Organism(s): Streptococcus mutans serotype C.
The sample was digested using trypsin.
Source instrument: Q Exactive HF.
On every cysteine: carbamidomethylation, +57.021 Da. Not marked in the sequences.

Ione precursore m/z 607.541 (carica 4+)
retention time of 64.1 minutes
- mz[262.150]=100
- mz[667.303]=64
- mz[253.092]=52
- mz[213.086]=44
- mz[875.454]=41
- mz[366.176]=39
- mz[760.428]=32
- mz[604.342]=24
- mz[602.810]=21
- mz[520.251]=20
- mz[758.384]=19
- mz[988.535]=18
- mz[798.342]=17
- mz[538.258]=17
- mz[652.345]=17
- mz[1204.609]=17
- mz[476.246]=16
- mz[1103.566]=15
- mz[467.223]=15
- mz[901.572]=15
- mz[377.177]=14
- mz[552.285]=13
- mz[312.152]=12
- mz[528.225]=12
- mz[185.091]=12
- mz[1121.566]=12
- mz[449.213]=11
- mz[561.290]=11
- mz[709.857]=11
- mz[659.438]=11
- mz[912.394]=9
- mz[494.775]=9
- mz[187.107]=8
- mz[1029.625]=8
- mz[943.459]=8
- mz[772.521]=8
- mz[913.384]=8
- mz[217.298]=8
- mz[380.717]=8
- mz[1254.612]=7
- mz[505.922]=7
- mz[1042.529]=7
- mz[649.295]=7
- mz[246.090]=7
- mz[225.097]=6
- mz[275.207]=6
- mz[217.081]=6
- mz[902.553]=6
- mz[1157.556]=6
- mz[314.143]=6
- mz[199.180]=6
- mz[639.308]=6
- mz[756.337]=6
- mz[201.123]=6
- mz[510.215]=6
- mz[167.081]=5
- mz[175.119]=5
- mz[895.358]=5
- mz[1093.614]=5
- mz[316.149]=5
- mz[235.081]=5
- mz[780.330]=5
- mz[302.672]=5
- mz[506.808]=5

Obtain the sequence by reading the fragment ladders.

The neutral mass calculated from the precursor m/z 607.541 and charge 4+ is 2426.135 Da.

y ladder from the C-terminus, baseline water + proton = 19.018:
y1 175.119: +156.101 = R
y2 262.150: +87.031 = S
y3 377.177: +115.027 = D
y4 476.246: +99.069 = V
y5 604.342: +128.096 = K
y? 760.428: +156.086 = a gap that could be R, or G + V
y? 875.454: +115.026 = D
y? 988.535: +113.081 = L/I
y? 1103.566: +115.031 = D
y? 1204.609: +101.043 = T
From: last y ion; to: whole peptide (MH+); difference: 1222.53 = residues not identified by this step

Reading from the N-terminal end, the b series starts at a proton (1.007):
b2 253.092: +252.085 = a gap that could be D + H
b3 366.176: +113.084 = L/I
b4 467.223: +101.047 = T
b5 538.258: +71.035 = A
b6 667.303: +129.045 = E
b7 798.342: +131.039 = M
b8 912.394: +114.052 = N

Across the two ladders, b 912.394 to the complement of y 1204.609: 311.15 = residues not identified by this step

Sequence with mass gaps: [252.085]LTAEMN[311.15]TDLD[156.086]KVDSR. L stands for leucine or isoleucine, which have the same mass.

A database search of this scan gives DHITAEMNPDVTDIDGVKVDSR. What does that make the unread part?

- DH: calculated 252.086, observed 252.085
- PDV: calculated 311.148, observed 311.15
- GV: calculated 156.090, observed 156.086
Whole peptide: calculated 2426.138 Da, measured 2426.135.

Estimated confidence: almost certain, 99%
Peak labels: 175.12 -> y1, 262.15 -> y2, 377.18 -> y3, 476.25 -> y4, 604.34 -> y5, 302.67 -> y5^2, 760.43 -> y7, 380.72 -> y7^2, 875.45 -> y8, 988.54 -> y9, 494.78 -> y9^2, 1103.57 -> y10, 552.29 -> y10^2, 1204.61 -> y11, 602.81 -> y11^2, 652.35 -> y12^2, 709.86 -> y13^2, 758.38 -> y14^2, 505.92 -> y14^3, 253.09 -> b2, 366.18 -> b3, 467.22 -> b4, 538.26 -> b5, 667.30 -> b6, 798.34 -> b7, 912.39 -> b8, 235.08 -> b2-H2O, 449.21 -> b4-H2O, 520.25 -> b5-H2O, 649.30 -> b6-H2O, 780.33 -> b7-H2O, 895.36 -> b8-NH3, 225.10 -> a2, 639.31 -> a6, 185.09 -> PD-CO internal, 201.12 -> VT internal, 213.09 -> PD internal, 217.08 -> TD internal, 246.09 -> MN internal, 312.15 -> PDV internal, 316.15 -> DVT internal, 528.23 -> PDVTD internal